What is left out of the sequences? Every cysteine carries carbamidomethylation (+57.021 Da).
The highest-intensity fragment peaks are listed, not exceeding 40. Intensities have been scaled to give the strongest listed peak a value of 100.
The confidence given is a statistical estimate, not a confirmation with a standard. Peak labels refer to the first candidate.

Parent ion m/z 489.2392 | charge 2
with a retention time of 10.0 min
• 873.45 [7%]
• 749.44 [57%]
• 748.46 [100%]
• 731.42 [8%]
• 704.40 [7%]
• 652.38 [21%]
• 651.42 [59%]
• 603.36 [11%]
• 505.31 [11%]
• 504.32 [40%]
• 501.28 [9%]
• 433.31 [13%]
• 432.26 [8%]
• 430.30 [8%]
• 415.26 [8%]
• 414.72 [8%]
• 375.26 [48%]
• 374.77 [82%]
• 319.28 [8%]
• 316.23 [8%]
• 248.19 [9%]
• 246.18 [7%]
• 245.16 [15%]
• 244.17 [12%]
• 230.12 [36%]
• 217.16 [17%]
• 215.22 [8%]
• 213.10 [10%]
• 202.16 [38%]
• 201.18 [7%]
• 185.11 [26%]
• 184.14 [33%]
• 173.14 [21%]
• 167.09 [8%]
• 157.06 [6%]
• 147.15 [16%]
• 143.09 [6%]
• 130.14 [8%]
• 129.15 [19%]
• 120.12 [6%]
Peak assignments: 147.15: y1 | 248.19: y2 | 319.28: y3 | 433.31: y4 | 217.16: y4²⁺ | 504.32: y5 | 651.42: y6 | 748.46: y7 | 374.77: y7²⁺ | 432.26: y8²⁺ | 230.12: b2 | 129.15: y1-H2O | 415.26: y4-H2O | 731.42: y7-NH3 | 213.10: b2-NH3 | 202.16: a2 | 120.12: imm. F | 505.31: y5+i | 652.38: y6+i | 749.44: y7+i
Best candidate: NDPFANATK, near certain
Modified residues: none | Formula: C42H64N12O15 | Share of listed intensity explained: 68% | Backbone bonds with an ion: 8 of 8 | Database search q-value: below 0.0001 | Protein: Glutamate dehydrogenase (Nmar_1312, A9A2G9) | Taxon: Nitrosopumilus maritimus | Precursor neutral mass: 976.464 Da | Order taken from the database: none

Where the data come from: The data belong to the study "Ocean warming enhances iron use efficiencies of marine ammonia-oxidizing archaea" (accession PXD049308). Origin (species): Nitrosopumilus maritimus SCM1. Experimental condition: strain: SCM1; material: whole cells; medium: trace metal clean medium with 1 mM ammonia. Digested with trypsin. The spectra were recorded on Orbitrap Fusion. MS2 resolution: low (0.5 m/z tolerance).